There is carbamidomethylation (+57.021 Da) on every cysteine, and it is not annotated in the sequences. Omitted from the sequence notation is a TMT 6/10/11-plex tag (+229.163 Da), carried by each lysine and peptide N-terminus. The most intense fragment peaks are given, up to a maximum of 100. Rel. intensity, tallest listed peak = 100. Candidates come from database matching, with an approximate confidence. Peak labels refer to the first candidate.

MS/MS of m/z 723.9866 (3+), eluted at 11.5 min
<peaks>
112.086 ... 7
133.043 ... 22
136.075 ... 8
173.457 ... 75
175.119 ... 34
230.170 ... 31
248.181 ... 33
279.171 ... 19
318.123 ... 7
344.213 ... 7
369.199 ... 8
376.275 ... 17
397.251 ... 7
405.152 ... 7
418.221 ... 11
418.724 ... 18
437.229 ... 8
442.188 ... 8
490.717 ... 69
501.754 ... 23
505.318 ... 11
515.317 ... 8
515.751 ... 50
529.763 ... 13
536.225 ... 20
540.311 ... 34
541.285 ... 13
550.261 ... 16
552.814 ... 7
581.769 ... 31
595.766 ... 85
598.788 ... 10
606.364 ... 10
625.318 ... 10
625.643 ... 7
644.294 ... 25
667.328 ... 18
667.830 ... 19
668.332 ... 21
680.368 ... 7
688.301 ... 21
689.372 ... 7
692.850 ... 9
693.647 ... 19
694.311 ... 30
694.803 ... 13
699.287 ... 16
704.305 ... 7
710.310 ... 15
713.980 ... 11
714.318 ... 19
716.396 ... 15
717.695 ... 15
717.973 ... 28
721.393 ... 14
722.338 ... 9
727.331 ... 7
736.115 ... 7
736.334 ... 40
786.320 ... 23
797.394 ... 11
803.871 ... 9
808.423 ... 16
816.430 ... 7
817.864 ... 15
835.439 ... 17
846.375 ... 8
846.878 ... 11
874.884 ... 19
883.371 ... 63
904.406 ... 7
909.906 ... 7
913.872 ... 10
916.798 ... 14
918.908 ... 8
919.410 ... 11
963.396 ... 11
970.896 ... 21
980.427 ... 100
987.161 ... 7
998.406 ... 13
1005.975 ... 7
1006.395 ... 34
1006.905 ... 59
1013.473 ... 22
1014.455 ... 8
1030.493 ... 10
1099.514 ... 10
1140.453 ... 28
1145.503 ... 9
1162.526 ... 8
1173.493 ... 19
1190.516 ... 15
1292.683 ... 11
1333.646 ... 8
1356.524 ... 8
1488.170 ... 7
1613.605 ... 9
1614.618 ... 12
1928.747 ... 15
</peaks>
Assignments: 112.086 (immonium R-NH3), 133.043 (immonium C(cam)), 136.075 (immonium Y), 175.119 (y1), 230.170 (tag ion), 279.171 (b3++), 318.123 (y2-NH3), 344.213 (b1), 405.152 (y3-NH3), 442.188 (y8++), 490.717 (y9++), 515.751 (b7++), 536.225 (y5), 540.311 (b3-NH3), 595.766 (b8++), 644.294 (b9++), 699.287 (y6), 727.331 (b11-H2O++), 736.334 (b11++), 786.320 (y7), 797.394 (b5-NH3), 817.864 (b12++), 846.375 (b13++), 846.878 (b13++ isotope), 874.884 (b14++), 883.371 (y8), 913.872 (y16++), 963.396 (y9-NH3), 980.427 (y9), 1013.473 (b7-NH3), 1030.493 (b7), 1140.453 (y10), 1162.526 (a8), 1173.493 (b8-NH3), 1190.516 (b8), 1356.524 (y12), 1613.605 (y14), 1614.618 (y14 isotope)
Proposed sequence: NGRPCSECPPSYGGSCR
Reliability: 99%
Mods: only the fixed ones
Calculated mass: 2168.9353 Da
Share of listed intensity explained: 49%
Cleavages seen: 12 of 16
Source protein: Cysteine-rich secretory protein LCCL domain-containing 2 (CRISPLD2, Q9H0B8)
Location: 214-230
Organism: Homo sapiens
Precursor neutral mass: 2168.938 Da
Residues the ladder does not order: G2-R3, P4-C5, S6-E7, S15-C16

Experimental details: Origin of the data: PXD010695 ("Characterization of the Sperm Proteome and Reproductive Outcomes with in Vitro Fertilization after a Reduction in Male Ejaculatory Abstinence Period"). The sample under study is from Homo sapiens. Conditions of this sample: material: sperm from semen; clinical group: normal. The proteins were cleaved with trypsin. Fragment spectra were generated by HCD and measured on Orbitrap Fusion.